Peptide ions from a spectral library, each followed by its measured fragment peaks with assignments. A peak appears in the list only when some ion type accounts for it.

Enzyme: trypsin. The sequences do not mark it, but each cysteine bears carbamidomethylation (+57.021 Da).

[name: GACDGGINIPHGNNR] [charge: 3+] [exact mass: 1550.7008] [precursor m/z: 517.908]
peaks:
133.042/30 (imm(C(cam)))
235.120/16 (int(PH))
289.097/24 (b3)
404.120/9 (b4)
460.228/32 (y4)
574.809/17 (y11++)
580.255/9 (y5-NH3)
694.347/100 (y6)
712.328/15 (y13++)
807.419/8 (y7)
921.471/15 (y8)
1034.566/36 (y9)
1246.583/9 (y12-NH3)
1263.612/36 (y12)
$$$$
Match confidence: 0.99

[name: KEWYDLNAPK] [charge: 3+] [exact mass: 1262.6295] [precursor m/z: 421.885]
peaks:
136.074/20 (imm(Y))
226.156/17 (y2-H2O)
244.162/61 (y2)
258.143/17 (b2)
315.201/44 (y3)
412.217/29 (y4-NH3)
427.197/14 (b3-NH3)
429.249/79 (y4)
444.228/28 (b3)
542.338/34 (y5)
607.295/34 (b4)
657.362/39 (y6)
722.320/100 (b5)
835.403/26 (b6)
$$$$
Match confidence: 0.99